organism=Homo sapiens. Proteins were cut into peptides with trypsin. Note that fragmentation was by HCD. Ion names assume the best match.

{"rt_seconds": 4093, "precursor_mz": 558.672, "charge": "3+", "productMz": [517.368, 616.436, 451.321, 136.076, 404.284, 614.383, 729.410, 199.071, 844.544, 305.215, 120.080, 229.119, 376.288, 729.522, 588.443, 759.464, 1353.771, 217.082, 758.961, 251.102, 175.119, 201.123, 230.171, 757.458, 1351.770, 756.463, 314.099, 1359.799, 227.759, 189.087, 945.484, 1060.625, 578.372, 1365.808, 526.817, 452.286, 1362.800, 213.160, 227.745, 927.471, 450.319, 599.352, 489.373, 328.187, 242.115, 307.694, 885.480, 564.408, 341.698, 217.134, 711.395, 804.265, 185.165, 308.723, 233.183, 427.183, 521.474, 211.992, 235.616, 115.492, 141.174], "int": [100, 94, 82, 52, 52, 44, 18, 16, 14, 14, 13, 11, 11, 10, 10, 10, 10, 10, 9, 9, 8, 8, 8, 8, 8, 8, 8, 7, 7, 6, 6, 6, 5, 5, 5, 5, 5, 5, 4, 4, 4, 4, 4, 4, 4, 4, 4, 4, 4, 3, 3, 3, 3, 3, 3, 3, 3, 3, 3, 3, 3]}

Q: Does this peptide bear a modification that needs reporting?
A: Modified: yes (a TMTpro tag on the N-terminus and a TMTpro tag on K9).

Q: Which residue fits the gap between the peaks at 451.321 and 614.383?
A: A difference of 163.062 is observed; it matches tyrosine (Y), residue mass 163.063.

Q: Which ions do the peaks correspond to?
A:
136.076: imm(Y)
185.165: int. LV-CO
189.087: int. DT-CO
199.071: int. DT-H2O
201.123: int. LD-CO
213.160: int. LV
217.082: int. DT
229.119: int. LD
305.215: tag ion
307.694: y2^2
328.187: int. VLD
376.288: a1
404.284: b1
451.321: y1
489.373: a2
517.368: b2
588.443: a3
614.383: y2
616.436: b3
711.395: y3-H2O
729.410: y3
729.522: b4
844.544: b5
927.471: y5-H2O
945.484: y5
1060.625: b7

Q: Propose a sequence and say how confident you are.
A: [TMTpro]-VLVLDTDYK[TMTpro], 0.99

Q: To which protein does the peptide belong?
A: Beta-lactoglobulin (LGB, P02754, Bos taurus), residues 108 to 116.

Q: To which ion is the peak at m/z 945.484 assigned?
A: The peak at m/z 945.484 comes from y5, that is, the last 5 residues (DTDYK), charge 1+.

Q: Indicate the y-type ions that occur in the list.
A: y1, y2, y3 and y5.